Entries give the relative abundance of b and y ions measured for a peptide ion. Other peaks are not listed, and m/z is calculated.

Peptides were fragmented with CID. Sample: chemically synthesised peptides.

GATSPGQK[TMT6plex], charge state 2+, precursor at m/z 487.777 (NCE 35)
230.1135	6	b3
317.1456	18	b4
329.7079	93	y4^2
373.2239	63	y5^2
376.2757	25	y1
414.1983	10	b5
423.7478	23	y6^2
459.2663	7	y7^2
471.2198	27	b6
504.3343	8	y2
561.3558	11	y3
599.2784	13	b7
658.4086	100	y4
745.4406	9	y5
846.4882	5	y6

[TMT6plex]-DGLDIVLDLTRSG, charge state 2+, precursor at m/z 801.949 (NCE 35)
319.1725	1	y3
345.1971	14	b1
402.2186	7	b2
420.2201	2	y4
430.7455	2	y8^2
487.2875	8	y9^2
515.3027	15	b3
533.3042	81	y5
601.3430	1	y11^2
629.8537	12	y12^2
630.3297	95	b4
648.3311	11	y6
720.9166	28	b11^2
743.4137	30	b5
761.4152	14	y7
764.4326	11	b12^2
842.4821	32	b6
860.4836	16	y8
955.5662	20	b7
973.5677	85	y9
1070.5931	100	b8
1088.5946	16	y10
1183.6771	6	b9
1201.6787	3	y11
1258.7002	27	y12
1284.7249	2	b10

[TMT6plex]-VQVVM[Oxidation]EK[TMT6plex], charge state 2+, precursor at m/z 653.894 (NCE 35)
329.2386	68	b1
376.2757	89	y1
425.7489	2	y5^2
457.2972	76	b2
489.7782	12	y6^2
505.3183	27	y2
556.3656	100	b3
655.4340	5	b4
751.4221	45	y4
802.4694	12	b5
850.4905	25	y5
931.5120	39	b6
978.5491	63	y6

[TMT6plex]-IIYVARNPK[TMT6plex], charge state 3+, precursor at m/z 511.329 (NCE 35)
237.1679	4	y2^2
294.1894	1	y3^2
343.2543	10	b1
372.2399	3	y4^2
376.2757	20	y1
407.7585	2	y5^2
456.3383	11	b2
457.2927	6	y6^2
473.3285	100	y2
530.3292	18	b7^2
538.8243	14	y7^2
578.8557	2	b8^2
587.3714	30	y3
595.3664	51	y8^2
619.4017	19	b3
718.4701	22	b4
789.5072	10	b5
814.5096	2	y5
945.6083	1	b6

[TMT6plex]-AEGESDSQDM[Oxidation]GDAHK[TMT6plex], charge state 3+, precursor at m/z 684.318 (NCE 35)
257.1710	20	y2^2
292.6895	40	y3^2
376.2757	100	y1
378.7137	10	y5^2
430.2499	20	b2
452.2314	70	y6^2
509.7449	30	y7^2
513.3347	80	y2
584.3718	40	y3
616.3140	40	b4
617.2902	100	y9^2
674.8036	50	y10^2
703.3460	20	b5
718.3197	10	y11^2
756.4202	20	y5
811.3517	10	y13^2
818.3729	70	b6
838.3388	60	b14^2
903.4556	10	y6
905.4050	20	b7
1018.4825	10	y7
1033.4635	20	b8
1148.4905	50	b9
1467.5743	20	b12

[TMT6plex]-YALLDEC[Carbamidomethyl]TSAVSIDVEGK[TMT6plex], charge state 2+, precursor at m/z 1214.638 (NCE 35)
376.2757	9	y1
393.2336	13	b1
433.2972	27	y2
464.2707	26	b2
562.3398	14	y3
577.3547	32	b3
661.4082	60	y4
690.4388	25	b4
776.4351	32	y5
805.4657	100	b5
889.5192	15	y6
934.5083	28	b6
976.5513	59	y7
1075.6196	41	y8
1094.5389	16	b7
1146.6567	24	y9
1195.5867	9	b8
1233.6888	17	y10
1282.6187	12	b9
1334.7365	19	y11
1353.6558	22	b10
1452.7242	38	b11
1494.7671	22	y12
1539.7562	10	b12
1623.8097	43	y13
1652.8403	5	b13
1738.8367	24	y14
1767.8672	25	b14
1851.9208	12	y15
1866.9357	4	b15
1965.0048	7	y16
1995.9783	12	b16

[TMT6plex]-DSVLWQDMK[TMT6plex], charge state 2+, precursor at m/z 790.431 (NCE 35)
345.1971	24	b1
375.7045	4	y4^2
376.2757	17	y1
432.2292	18	b2
507.3162	100	y2
531.2976	37	b3
618.3364	2	y8^2
622.3431	19	y3
644.3817	53	b4
750.4017	30	y4
830.4610	20	b5
936.4811	39	y5
958.5195	15	b6
1049.5651	34	y6
1073.5465	81	b7
1148.6335	7	y7
1204.5870	7	b8
1235.6655	21	y8

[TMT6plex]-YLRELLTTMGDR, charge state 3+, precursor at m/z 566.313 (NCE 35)
175.1190	7	y1
331.7130	6	b3^2
340.6552	1	y6^2
347.1674	2	y3
393.2336	2	b1
396.2343	6	b4^2
452.7763	4	b5^2
478.2079	5	y4
506.3176	4	b2
509.3184	5	b6^2
518.2606	1	y9^2
579.2555	7	y5
596.3112	3	y10^2
610.3660	9	b8^2
652.8532	3	y11^2
662.4187	4	b3
675.8863	4	b9^2
680.3032	12	y6
704.3970	5	b10^2
761.9105	100	b11^2
793.3873	5	y7
906.4713	3	y8
1017.6295	2	b6
1035.5139	2	y9

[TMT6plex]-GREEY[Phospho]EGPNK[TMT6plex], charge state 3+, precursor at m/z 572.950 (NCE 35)
188.6415	2	y1^2
222.1500	9	b2^2
245.6630	2	y2^2
286.6713	16	b3^2
287.1917	6	b1
294.1894	17	y3^2
322.7001	9	y4^2
351.1926	30	b4^2
376.2757	40	y1
387.2214	3	y5^2
443.2928	8	b2
472.7075	29	b5^2
490.3187	24	y2
508.7362	15	y6^2
537.2288	100	b6^2
565.7395	39	b7^2
587.3714	41	y3
614.2659	10	b8^2
637.7788	1	y8^2
644.3929	76	y4
671.2874	35	b9^2
701.3780	3	b4
715.8293	4	y9^2
773.4355	26	y5
944.4077	4	b5
1016.4651	10	y6
1073.4502	6	b6
1130.4717	5	b7
1145.5077	1	y7

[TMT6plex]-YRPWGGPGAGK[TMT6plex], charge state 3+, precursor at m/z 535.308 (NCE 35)
188.6415	3	y1^2
275.1710	9	b2^2
323.6974	1	b3^2
329.7079	45	y5^2
358.2186	6	y6^2
376.2757	18	y1
386.7294	3	y7^2
393.2336	11	b1
416.7370	14	b4^2
433.2972	100	y2
445.2477	15	b5^2
473.7585	23	b6^2
479.7690	1	y8^2
504.3343	55	y3
522.2849	18	b7^2
528.2954	6	y9^2
549.3347	12	b2
550.7956	19	b8^2
561.3558	63	y4
586.3141	10	b9^2
606.3459	15	y10^2
614.8249	11	b10^2
646.3874	4	b3
658.4086	42	y5
715.4300	56	y6
772.4515	20	y7
832.4667	3	b4
889.4882	4	b5
946.5096	11	b6
958.5308	1	y8
1055.5835	11	y9
1100.5839	2	b8
1171.6210	3	b9
1228.6425	2	b10

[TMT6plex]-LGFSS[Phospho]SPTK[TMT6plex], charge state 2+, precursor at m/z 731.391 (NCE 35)
331.2077	2	y4^2
343.2543	16	b1
376.2757	22	y1
400.2757	9	b2
414.7069	1	y5^2
477.3234	6	y2
531.7571	2	y7^2
547.3442	22	b3
560.2679	2	y8^2
574.3762	42	y3
634.3762	20	b4
661.4082	100	y4
801.3745	5	b5
828.4066	5	y5
888.4066	4	b6
915.4386	3	y6
985.4594	4	b7
1062.5070	2	y7
1086.5070	3	b8
1119.5284	10	y8